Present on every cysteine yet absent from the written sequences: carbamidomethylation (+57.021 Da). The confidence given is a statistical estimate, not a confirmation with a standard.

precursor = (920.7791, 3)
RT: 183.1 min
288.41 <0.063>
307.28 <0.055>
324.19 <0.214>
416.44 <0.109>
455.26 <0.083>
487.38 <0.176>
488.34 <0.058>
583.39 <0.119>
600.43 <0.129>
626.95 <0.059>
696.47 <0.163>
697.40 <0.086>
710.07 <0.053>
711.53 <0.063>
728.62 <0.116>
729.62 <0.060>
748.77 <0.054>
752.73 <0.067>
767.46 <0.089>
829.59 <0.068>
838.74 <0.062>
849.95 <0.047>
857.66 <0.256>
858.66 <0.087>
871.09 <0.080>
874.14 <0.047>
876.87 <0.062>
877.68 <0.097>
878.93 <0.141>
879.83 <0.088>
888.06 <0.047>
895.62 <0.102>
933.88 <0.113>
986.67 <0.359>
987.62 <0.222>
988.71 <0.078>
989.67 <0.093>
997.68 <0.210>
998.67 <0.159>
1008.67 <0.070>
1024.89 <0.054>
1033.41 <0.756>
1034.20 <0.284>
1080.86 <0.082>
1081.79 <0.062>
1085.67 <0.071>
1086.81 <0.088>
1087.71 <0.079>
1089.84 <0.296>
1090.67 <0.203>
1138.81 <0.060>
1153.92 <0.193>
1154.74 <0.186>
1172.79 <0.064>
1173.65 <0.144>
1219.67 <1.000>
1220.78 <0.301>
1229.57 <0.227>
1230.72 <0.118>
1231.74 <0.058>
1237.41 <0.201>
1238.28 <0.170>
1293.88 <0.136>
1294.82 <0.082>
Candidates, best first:
1. YCMQLAQIQEMIGSVEEQLAQLR plus a sodium ion in place of a proton (+21.982 Da), site not determined, good
Protein match: Keratin, type I cytoskeletal 14 (KRT14, P02533)
Protein positions: 366-388
Organism: Homo sapiens
Neutral mass: 2759.315 Da
Peak assignments: 288.41 -> y2, 324.19 -> b2, 416.44 -> y3, 455.26 -> b3, 487.38 -> y4, 488.34 -> y4 isotope, 583.39 -> b4, 600.43 -> y5, 696.47 -> b5, 697.40 -> b5 isotope, 710.07 -> b11 2+, 711.53 -> y6-NH3, 728.62 -> y6, 729.62 -> y6 isotope, 767.46 -> b6, 829.59 -> b14-H2O 2+, 838.74 -> b14 2+, 857.66 -> y7, 858.66 -> y7 isotope, 888.06 -> b15 2+, 895.62 -> b7, 933.88 -> y16 2+, 986.67 -> y8, 987.62 -> y8 isotope, 997.68 -> y17 2+, 1033.41 -> y18 2+, 1080.86 -> y19-H2O 2+ or b18 2+, 1085.67 -> y9, 1089.84 -> y19 2+, 1153.92 -> y20 2+, 1172.79 -> y10, 1229.57 -> y11, 1230.72 -> y11 isotope, 1237.41 -> b21 2+, 1293.88 -> b22 2+

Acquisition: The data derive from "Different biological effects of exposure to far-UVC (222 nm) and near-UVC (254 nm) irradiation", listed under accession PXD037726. The material is from Homo sapiens. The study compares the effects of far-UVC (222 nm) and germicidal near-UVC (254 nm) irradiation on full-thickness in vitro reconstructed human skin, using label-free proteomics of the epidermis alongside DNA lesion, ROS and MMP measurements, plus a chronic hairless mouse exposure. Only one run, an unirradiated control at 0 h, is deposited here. Sample conditions: strain: reconstructed human skin (full-thickness, in vitro); material: epidermis; treatment: unirradiated control; time: 0 hour. The digesting enzyme was trypsin. Run on LTQ Orbitrap Velos, fragmented with CID. Fragment masses are of low resolution, good to about 0.5 m/z.